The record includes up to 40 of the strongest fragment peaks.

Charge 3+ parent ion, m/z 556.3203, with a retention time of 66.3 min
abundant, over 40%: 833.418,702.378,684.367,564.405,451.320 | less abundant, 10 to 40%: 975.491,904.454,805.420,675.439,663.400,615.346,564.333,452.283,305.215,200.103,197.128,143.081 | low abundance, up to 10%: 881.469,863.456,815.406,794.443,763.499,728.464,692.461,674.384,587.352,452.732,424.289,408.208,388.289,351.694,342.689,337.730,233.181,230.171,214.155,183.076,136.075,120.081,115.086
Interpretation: [TMTpro]-FYSMAAQIK[TMTpro] (prob. 0.99)
PTMs: a TMTpro tag on the N-terminus and a TMTpro tag on K9; Calculated monoisotopic mass: 1665.9409 Da; Error: -1.1 ppm; Share of listed intensity explained: 83%; Bonds covered: 8 of 8; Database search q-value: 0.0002
Assigned peaks: 115.086 AA-CO internal; 120.081 F immonium; 136.075 Y immonium; 143.081 AA internal; 200.103 AQ internal; 305.215 cleaved tag; 424.289 a1; 451.320 y1; 452.283 b1; 564.405 y2; 587.352 a2; 615.346 b2; 674.384 a3; 675.439 y3-NH3; 684.367 b3-H2O; 692.461 y3; 702.378 b3; 763.499 y4; 805.420 a4; 815.406 b4-H2O; 833.418 b4; 904.454 b5; 975.491 b6

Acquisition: Organism: Homo sapiens. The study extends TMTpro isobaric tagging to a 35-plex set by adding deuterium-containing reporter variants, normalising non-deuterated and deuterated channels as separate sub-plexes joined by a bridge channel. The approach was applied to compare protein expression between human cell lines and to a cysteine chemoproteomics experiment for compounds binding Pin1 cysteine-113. Recorded for this sample: material: cells. The peptides come from proteins digested with trypsin. Fragmentation technique: HCD.